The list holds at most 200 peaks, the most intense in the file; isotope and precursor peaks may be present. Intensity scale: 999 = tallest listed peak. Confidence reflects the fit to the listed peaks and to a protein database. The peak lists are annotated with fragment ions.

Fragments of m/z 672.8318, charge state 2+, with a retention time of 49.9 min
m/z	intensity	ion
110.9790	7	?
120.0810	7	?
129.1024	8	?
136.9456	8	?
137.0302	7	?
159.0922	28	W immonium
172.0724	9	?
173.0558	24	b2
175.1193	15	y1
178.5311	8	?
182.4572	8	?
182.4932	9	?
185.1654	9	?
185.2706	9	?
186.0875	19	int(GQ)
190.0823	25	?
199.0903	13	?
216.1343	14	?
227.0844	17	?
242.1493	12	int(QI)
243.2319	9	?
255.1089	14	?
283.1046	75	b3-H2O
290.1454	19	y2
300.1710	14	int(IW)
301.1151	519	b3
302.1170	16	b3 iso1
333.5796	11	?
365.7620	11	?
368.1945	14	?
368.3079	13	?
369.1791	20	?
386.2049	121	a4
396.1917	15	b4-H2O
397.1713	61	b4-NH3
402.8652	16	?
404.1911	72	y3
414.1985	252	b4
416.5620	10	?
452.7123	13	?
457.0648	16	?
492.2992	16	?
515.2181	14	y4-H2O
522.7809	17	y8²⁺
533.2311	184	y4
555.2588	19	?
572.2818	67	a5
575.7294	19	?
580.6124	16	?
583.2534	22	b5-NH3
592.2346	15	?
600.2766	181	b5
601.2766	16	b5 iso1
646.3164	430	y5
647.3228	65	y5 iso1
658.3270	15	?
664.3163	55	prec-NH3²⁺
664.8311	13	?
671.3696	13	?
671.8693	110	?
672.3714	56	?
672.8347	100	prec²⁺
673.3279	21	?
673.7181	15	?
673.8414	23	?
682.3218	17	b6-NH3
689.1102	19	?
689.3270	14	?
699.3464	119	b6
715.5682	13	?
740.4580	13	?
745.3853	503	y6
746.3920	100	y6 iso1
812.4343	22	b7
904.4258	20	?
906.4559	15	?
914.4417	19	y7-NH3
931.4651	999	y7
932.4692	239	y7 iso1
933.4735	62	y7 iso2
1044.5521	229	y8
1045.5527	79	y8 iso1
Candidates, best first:
1. N(deam)GQIWVLENDR (confidence 0.99)
Theoretical neutral mass: 1343.6470 Da
Error: +1.5 ppm
Matched intensity: 86%
Backbone bonds with an ion: 9 of 10
Species: Homo sapiens

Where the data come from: Biological source: Homo sapiens. Fragmented using HCD.